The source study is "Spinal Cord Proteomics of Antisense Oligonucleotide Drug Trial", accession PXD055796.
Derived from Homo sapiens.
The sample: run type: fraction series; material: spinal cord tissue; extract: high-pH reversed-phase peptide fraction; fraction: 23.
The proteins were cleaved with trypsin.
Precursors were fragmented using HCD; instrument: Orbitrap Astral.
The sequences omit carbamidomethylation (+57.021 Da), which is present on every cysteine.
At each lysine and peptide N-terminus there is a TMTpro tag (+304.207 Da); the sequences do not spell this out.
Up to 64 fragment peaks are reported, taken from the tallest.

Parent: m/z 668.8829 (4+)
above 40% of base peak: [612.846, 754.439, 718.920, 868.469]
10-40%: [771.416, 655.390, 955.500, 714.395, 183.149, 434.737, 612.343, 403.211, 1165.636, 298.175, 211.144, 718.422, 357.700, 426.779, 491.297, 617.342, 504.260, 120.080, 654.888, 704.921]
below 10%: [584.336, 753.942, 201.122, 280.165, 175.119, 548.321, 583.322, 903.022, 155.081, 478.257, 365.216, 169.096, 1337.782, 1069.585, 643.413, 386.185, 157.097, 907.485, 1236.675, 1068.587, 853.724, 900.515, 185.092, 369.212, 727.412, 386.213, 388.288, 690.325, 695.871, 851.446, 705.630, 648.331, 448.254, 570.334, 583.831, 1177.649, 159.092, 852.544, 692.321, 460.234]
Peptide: KDEWGLVAPISPGPLTPMR (confidence 0.99)
Mods: only the fixed ones; Theoretical neutral mass: 2671.5017 Da; Intensity explained: 79%; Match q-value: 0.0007; Protein: Microtubule-associated protein 2 (MAP2, P11137); Location: 275-293; Order taken from the database: K1-D2, P17-M18
Fragment matches:
612.846  b5^2+
754.439  b8^2+
718.920  b7^2+
868.469  y8
771.416  y7
955.500  y9
714.395  y6
183.149  int PI-28
434.737  y8^2+
403.211  y3
1165.636  y11
298.175  int PIS
211.144  int PI
357.700  y6^2+
426.779  b2^2+
491.297  b3^2+
617.342  y5
504.260  y4
584.336  b4^2+
201.122  int IS
280.165  int PIS-18
175.119  y1
583.322  y11^2+
903.022  b11^2+
155.081  int PG
478.257  y9^2+
365.216  int PGPL
169.096  int AP
1337.782  b6
1069.585  y10 M+1
386.185  y3-17
157.097  int SP-28
1236.675  y12
1068.587  y10
185.092  int SP
369.212  int APIS
386.213  y7^2+
851.446  y8-17
159.092  immonium W
852.544  b2